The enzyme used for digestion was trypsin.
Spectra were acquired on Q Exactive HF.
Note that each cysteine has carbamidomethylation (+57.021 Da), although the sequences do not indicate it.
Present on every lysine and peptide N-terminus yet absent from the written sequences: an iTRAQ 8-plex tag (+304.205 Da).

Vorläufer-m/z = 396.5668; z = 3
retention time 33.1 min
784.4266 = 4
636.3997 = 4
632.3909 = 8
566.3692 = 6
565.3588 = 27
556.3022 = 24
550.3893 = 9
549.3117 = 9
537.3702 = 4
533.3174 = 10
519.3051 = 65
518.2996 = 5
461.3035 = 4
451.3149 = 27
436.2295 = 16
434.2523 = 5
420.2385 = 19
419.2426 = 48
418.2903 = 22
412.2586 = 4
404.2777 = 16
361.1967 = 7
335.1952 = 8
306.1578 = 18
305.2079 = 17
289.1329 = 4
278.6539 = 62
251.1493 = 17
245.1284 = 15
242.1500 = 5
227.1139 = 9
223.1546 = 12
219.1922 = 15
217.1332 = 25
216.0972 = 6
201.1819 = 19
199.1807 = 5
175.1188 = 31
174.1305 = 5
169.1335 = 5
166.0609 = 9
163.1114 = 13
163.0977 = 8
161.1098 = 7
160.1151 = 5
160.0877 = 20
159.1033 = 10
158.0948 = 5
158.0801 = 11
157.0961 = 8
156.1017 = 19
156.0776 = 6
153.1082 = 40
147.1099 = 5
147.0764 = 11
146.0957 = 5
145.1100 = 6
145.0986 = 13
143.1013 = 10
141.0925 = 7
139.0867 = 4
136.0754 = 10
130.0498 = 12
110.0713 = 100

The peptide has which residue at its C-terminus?
R, that is, arginine.

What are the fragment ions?
175.1188: y1 +R
306.1578: y2 +M
419.2426: y3 +I
556.3022: y4 +H
278.6539: y4²⁺
335.1952: y5²⁺ +I
404.2777: b1 +V
519.3051: b2 +D
632.3909: b3 +I
158.0948: y1-NH3
289.1329: y2-NH3
223.1546: internal IH-CO
251.1493: internal IH
110.0713: immonium H

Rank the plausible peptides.
VDIHIMR, firm, 99%

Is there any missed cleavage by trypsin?
None.

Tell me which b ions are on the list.
b1, b2 and b3.

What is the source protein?
Protein retinal degeneration B (C7M84_011371, A0A3R7Q442), residues 791 to 797.

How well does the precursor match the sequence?
Expected m/z 396.5672; deviation -1.1 ppm.